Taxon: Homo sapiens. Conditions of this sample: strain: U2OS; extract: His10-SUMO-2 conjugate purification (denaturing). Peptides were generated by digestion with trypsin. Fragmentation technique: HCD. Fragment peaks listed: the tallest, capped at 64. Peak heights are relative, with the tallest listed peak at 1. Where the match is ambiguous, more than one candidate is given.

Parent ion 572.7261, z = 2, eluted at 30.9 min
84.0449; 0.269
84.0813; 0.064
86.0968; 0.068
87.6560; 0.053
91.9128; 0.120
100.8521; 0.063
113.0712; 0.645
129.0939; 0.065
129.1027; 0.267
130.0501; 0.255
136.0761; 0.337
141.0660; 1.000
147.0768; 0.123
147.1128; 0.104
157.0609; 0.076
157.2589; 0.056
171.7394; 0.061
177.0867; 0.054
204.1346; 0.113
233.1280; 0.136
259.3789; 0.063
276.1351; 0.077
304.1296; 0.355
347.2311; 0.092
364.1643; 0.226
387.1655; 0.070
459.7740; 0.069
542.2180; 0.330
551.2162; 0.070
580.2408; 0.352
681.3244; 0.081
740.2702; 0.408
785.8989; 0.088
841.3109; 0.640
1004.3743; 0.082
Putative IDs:
  [+43.0058]-PYTC[+57.0215]SEC[+57.0215]GK (99%)
Modifications: carbamylation on the N-terminus, carbamidomethylation on C4 and carbamidomethylation on C7 | Molecular formula: C45H69N13O18S2 | Theoretical neutral mass: 1143.4325 Da | Error: +4.5 ppm | Neutral mass: 1143.438 Da | Residues the ladder does not order: S5-E6
Interpreted peaks: 84.0449: imm. E-H2O, 84.0813: imm. K-NH3, 113.0712: a1, 129.1027: y1-H2O, 136.0761: imm. Y, 141.0660: b1, 147.1128: y1, 204.1346: y2, 276.1351: a2, 304.1296: b2, 364.1643: y3, 387.1655: b3-H2O, 580.2408: y5, 740.2702: y6, 841.3109: y7, 1004.3743: y8